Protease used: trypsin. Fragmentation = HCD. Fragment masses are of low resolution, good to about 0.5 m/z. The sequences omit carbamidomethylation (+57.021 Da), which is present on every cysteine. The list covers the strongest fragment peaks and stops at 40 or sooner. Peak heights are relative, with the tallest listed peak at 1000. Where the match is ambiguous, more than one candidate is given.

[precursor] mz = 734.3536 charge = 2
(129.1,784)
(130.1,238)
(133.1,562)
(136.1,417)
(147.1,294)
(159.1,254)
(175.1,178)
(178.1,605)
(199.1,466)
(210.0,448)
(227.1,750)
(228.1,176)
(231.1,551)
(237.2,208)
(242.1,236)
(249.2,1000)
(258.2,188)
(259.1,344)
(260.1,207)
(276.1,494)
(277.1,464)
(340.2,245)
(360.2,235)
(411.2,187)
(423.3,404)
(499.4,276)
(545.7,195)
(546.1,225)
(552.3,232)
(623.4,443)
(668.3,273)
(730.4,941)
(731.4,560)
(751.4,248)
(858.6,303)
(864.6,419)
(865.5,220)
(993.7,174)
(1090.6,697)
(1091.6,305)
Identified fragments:
- y1 +K, 147.1
- y2 +Q(deam), 276.1
- y3 +F, 423.3
- y4 +E, 552.3
- y5 +A, 623.4
- y6 +Q, 751.4
- y7 +L, 864.6
- y8 +E, 993.7
- y9 +P, 1090.6
- y9^2, 546.1
- y1-H2O, 129.1
- y2-H2O, 258.2
- b3-H2O, 360.2
- a2, 249.2
- y7 isotope, 865.5
- y9 isotope, 1091.6
Best hit: EFTPELQAEFQ(deam)K
Conf.: 99%
Next best: none
Modified residues: deamidation on Q11 | Chemical formula: C67H98N14O23 | Theoretical neutral mass: 1466.6929 Da | Precursor mass error: -0.2 ppm | Share of listed intensity explained: 41% | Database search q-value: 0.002 | Neutral mass: 1466.693 Da | Order not shown by the fragments: E1-T3